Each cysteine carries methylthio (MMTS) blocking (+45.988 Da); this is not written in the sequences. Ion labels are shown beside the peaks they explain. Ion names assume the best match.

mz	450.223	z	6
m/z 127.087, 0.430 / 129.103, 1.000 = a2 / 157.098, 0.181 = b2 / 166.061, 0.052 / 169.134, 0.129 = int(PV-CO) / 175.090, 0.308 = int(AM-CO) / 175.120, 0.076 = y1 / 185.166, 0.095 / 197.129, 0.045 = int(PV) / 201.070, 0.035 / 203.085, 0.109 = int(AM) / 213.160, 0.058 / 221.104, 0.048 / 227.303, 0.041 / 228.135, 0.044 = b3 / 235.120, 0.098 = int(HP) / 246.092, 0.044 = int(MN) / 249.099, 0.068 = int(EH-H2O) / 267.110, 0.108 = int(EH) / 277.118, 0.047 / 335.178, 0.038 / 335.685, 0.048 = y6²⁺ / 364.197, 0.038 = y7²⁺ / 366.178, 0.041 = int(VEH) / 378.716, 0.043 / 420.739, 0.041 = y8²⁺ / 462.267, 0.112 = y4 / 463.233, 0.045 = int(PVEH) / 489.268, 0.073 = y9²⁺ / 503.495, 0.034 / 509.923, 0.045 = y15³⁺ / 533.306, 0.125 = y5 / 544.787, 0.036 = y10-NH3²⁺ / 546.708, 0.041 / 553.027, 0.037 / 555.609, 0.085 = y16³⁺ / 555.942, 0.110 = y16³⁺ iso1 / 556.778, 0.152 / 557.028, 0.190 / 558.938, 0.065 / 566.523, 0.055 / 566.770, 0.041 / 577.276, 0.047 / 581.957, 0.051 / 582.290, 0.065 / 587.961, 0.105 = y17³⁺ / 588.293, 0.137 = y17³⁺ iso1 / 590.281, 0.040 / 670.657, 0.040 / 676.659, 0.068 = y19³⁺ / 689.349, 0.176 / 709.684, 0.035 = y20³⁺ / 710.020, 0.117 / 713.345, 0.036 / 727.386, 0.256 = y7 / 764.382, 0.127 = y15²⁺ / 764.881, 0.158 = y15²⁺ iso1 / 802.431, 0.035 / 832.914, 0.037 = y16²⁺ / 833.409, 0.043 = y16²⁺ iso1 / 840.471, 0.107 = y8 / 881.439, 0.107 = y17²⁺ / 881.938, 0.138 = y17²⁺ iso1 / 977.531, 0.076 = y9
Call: GVAMNPVEHPHGGGNHQHIGHASTVR [very strong]
Mods: none | Chemical formula: C113H174N42O34S | Calculated mass: 2695.2898 Da | Bond coverage: 14 of 25 | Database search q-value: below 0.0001 | Observed mass: 2695.294 Da

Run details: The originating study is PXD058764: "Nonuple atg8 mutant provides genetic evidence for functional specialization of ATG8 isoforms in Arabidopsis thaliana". Origin (species): Arabidopsis thaliana. Recorded for this sample: strain: Col-0; material: seedlings, 7-day-old; extract: streptavidin pull-down of biotinylated proteins, on-bead trypsin digest. The peptides result from digestion with trypsin. Peptides were fragmented with HCD and the spectra were recorded on Orbitrap Exploris 480.